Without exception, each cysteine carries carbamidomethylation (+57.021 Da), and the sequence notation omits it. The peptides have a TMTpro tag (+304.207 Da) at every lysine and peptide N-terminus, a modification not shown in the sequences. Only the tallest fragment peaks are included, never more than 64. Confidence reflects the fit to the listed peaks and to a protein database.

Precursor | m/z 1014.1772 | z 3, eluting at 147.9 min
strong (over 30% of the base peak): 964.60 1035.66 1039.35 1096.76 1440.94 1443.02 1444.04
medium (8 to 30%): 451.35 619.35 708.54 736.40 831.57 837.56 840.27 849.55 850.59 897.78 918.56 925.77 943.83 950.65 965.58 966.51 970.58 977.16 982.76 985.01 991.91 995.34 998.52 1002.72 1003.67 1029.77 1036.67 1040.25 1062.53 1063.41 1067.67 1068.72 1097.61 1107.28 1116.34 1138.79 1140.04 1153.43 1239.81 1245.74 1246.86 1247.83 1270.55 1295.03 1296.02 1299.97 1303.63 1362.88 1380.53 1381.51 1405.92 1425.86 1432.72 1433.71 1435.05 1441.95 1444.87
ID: MNWIDAPDDVFYMATEETRK, 99%
Mods: only the fixed ones
Elemental formula: C123[13C]14H208N28[15N]4O41S2
Bond coverage: 12 of 19
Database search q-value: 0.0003
Source protein: Metastasis-associated protein MTA1 (MTA1, Q13330)
Position in protein: 648-667
Taxon: Homo sapiens
Observed mass: 3039.510 Da
Order not shown by the fragments: M1-W3, P7-D8, V10-F11, Y12-M13, T15-E16, T18-R19
Labelled peaks: y1 = 451.35 | y3 = 708.54 | b3 = 736.40 | y4 = 837.56 | y11^2 = 840.27 | b4 = 849.55 | b4 iso1 = 850.59 | y12^2 = 897.78 | b5 = 964.60 | b5 iso1 = 965.58 | y14^2 = 1003.67 | b6 = 1035.66 | b6 iso1 = 1036.67 | y15^2 = 1039.35 | y6 = 1067.67 | y16^2 = 1096.76 | y7 = 1138.79 | y17^2 = 1153.43 | b19^2 = 1296.02 | y9 = 1432.72 | y9 iso1 = 1433.71

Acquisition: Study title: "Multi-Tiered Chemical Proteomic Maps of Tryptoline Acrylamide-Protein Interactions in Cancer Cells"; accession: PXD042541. The sample originates from Homo sapiens. Experimental condition: strain: Ramos; material: cells. Proteins were cut into peptides with trypsin. Fragmentation method: CID. The fragment scans are low resolution (about ±0.5 m/z).